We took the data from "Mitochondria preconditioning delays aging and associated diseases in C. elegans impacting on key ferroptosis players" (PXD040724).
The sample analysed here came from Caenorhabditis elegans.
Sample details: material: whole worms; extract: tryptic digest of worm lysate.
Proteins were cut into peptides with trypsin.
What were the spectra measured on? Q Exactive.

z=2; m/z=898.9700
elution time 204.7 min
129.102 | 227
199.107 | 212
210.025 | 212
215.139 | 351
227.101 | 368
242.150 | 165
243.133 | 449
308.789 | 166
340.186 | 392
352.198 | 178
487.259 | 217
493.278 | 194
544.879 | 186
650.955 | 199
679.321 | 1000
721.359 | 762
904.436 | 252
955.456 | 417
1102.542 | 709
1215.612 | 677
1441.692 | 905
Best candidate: ELIPELFYLPEMFR (prob. 0.90)
Precursor mass error: +2.0 ppm; Matched intensity: 76%; Backbone bonds with an ion: 6 of 13; Source protein: Putative neurobeachin homolog (sel-2, Q19317); Position in protein: 1976-1989; Taxon: Caenorhabditis elegans; Observed mass: 1795.925 Da; Residues whose order the peaks leave open: E1-L2, P4-E5, Y8-L9, P10-R14
Fragment assignments:
int. PE-28	199.107
a(2)	215.139
int. PE	227.101
b(2)	243.133
int. IPE	340.186
y(5)	679.321
y(11)(2+)	721.359
y(7)	955.456
y(8)	1102.542
y(9)	1215.612
y(11)	1441.692